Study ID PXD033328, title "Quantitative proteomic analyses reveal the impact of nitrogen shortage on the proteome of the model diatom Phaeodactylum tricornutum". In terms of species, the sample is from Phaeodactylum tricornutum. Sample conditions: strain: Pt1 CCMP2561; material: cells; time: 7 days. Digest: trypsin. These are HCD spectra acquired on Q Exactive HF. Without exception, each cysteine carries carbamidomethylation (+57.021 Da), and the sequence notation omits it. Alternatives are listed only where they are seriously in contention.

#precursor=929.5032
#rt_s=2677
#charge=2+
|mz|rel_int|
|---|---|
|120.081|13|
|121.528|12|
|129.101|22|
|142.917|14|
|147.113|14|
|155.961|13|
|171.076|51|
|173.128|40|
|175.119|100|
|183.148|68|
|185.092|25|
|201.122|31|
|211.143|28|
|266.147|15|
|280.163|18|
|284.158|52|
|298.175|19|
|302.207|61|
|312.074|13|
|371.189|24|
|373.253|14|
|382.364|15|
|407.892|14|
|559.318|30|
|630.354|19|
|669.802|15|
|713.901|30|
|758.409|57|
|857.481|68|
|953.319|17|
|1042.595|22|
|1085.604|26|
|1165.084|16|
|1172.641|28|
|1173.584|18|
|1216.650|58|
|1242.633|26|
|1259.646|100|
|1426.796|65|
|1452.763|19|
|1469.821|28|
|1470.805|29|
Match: VTTSPISSGK(+43.01)VQAGEVVR (90%)
Modified residues: carbamylation on K10; Elemental formula: C78H136N24O28; Calculated monoisotopic mass: 1856.9956 Da; Mass error: -2.0 ppm; Matched intensity: 61%; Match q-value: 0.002; Residues whose order the peaks leave open: V1-T2, T3-S4, P5-I6, G9-K10, G14-E15
What each peak is:
m/z 173.128: a2
m/z 175.119: y1
m/z 183.148: internal-PI-CO
m/z 185.092: internal-SP
m/z 201.122: b2
m/z 211.143: internal-PI
m/z 280.163: internal-SPI-H2O
m/z 284.158: b3-H2O
m/z 298.175: internal-SPI
m/z 371.189: b4-H2O
m/z 373.253: y3
m/z 559.318: y5
m/z 630.354: y6
m/z 758.409: y7
m/z 857.481: y8
m/z 1085.604: y10
m/z 1172.641: y11
m/z 1242.633: y12-NH3
m/z 1259.646: y12
m/z 1452.763: y14-NH3
m/z 1469.821: y14